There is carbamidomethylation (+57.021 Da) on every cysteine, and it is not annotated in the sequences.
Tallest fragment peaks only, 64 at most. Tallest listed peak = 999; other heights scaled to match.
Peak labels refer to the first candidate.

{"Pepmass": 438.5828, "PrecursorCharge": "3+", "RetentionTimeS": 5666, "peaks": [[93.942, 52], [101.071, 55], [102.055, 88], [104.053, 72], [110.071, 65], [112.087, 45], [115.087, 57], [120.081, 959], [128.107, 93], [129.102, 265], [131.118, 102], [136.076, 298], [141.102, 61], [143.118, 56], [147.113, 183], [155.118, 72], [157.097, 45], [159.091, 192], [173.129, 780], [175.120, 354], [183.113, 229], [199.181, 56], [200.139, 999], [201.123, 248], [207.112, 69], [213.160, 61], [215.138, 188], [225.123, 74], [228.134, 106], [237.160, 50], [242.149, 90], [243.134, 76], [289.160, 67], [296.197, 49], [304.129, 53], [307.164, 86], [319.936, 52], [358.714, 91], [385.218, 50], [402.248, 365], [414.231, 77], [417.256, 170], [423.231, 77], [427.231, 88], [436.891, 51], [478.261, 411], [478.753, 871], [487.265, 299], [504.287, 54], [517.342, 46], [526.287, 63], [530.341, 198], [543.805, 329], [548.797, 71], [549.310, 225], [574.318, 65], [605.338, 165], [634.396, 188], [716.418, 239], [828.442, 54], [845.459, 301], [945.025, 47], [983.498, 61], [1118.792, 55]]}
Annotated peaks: 101.07 -> immonium Q; 102.06 -> immonium E; 112.09 -> immonium R-NH3; 159.09 -> immonium W; 175.12 -> y1; 200.14 -> a2; 228.13 -> b2; 242.15 -> internal-IQ; 358.71 -> y5(2+); 414.23 -> y6-H2O(2+); 417.26 -> y3; 423.23 -> y6(2+); 478.26 -> y7-H2O(2+); 478.75 -> y7-NH3(2+); 487.27 -> y7(2+); 530.34 -> y4; 543.81 -> y8(2+); 716.42 -> y5; 828.44 -> y6-NH3; 845.46 -> y6
Peptide candidates:
1) NLIQEWLNKR 99%
Modified residues: none
Elemental formula: C59H96N18O16
Calculated mass: 1312.7252 Da
Error: +1.1 ppm
Explained intensity: 45%
Bonds covered: 7 of 9
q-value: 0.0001
Protein: alkaline phosphatase (NEMVEDRAFT_v1g162264, A7RSL3)
Position in protein: 258-267
Organism: Nematostella vectensis
Neutral mass: 1312.727 Da
Residues the ladder does not order: N1-L2, N8-K9

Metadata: Biological source: Nematostella vectensis. Proteolysis: trypsin. Run on Q Exactive, fragmented with HCD.